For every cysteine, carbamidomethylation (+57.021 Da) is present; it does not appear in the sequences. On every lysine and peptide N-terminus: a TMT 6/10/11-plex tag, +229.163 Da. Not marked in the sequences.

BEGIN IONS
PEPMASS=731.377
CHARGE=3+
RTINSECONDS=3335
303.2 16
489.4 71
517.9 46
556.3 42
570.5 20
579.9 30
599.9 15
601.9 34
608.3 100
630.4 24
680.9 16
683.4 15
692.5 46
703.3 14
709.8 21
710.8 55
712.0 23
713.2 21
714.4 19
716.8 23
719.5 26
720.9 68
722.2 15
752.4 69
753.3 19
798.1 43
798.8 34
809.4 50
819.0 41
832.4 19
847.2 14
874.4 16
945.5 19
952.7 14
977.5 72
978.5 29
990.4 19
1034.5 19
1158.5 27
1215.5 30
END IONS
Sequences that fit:
1) SGDR(+0.98)GETGPAGPAGPVGPVGAR	90%
Modifications: citrullination on R4
Molecular formula: C89[13C]4H151N28[15N]O32
Calculated mass: 2191.1184 Da
Matched intensity: 73%
From protein: Collagen alpha-1(I) chain (COL1A1, P02452)
Protein's organism: Homo sapiens
Residues whose order the peaks leave open: S1-G5, P9-A10, P12-A13, P15-V16, P18-V19, G20-R22
Matched peaks: y3 = 303.2, y6 = 556.3, y8 = 752.4, y9 = 809.4, y11 = 977.5, y11(2+) = 489.4, y12 = 1034.5, y12(2+) = 517.9, y14(2+) = 601.9, y15(2+) = 630.4, y16(2+) = 680.9, b5 = 703.3, b6 = 832.4, b8 = 990.4, b10 = 1158.5, b10(2+) = 579.9, b11 = 1215.5, b11(2+) = 608.3, b13(2+) = 692.5, b14(2+) = 720.9, b16(2+) = 819.0, b17(2+) = 847.2, b19(2+) = 945.5, b13-H2O(2+) = 683.4, y8 iso1 = 753.3, y11 iso1 = 978.5

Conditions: Biological source: Homo sapiens. Protein digestion was performed with trypsin. The instrument in this experiment was Orbitrap Fusion; ions were fragmented by CID. Low-resolution MS/MS; allow 0.5 m/z on fragment masses.